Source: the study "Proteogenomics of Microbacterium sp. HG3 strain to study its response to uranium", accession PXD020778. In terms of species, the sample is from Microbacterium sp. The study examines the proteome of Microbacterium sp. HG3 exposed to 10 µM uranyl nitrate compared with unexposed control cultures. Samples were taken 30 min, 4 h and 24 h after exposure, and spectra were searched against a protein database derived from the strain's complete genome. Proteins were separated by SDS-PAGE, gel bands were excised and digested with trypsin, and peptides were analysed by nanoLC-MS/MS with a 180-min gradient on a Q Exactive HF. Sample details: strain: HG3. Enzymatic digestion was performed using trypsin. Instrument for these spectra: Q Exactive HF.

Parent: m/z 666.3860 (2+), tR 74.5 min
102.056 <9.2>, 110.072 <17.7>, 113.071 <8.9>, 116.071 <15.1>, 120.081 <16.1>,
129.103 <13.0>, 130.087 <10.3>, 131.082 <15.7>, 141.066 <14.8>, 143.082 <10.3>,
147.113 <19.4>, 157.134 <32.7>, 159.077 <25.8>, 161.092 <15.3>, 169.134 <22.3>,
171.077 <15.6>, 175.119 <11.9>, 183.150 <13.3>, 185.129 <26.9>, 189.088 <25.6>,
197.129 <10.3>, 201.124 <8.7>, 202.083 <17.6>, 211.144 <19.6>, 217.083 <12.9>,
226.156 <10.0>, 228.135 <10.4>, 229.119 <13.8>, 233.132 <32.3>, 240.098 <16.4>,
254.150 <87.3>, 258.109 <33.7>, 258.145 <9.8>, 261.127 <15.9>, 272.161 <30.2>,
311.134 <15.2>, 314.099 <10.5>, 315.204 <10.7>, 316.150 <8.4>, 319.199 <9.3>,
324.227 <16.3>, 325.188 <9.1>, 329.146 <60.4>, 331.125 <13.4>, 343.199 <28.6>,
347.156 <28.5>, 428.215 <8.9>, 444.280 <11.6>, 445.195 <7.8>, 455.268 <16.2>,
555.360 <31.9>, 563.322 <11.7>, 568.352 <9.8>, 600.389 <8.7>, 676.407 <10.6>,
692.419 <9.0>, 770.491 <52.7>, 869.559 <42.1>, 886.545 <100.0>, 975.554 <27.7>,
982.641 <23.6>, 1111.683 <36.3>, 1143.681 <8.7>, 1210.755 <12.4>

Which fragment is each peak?
y1-H2O 129.103; y1-NH3 130.087; y1 147.113; a2 161.092; b2-H2O 171.077; b2 189.088; y2-NH3 201.124; b3-H2O 258.109; internal SAV 258.145; y3 319.199; internal PII 324.227; b4-H2O 329.146; b4 347.156; b5-H2O 428.215; internal PIIM 455.268; y5 563.322; internal PIIML 568.352; y6 676.407; y8 886.545; y11 1143.681

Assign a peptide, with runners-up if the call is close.
1) STSAVPIIMLTAK, 99%
Further peaks fit a co-eluting peptide: GTLAINSEVEIVGLRPTVK [z=3] - b2 159.077; b3 272.161; b4 343.199; y4 444.280; y7 770.491; y8 869.559; y9 982.641; y10 1111.683; y11 1210.755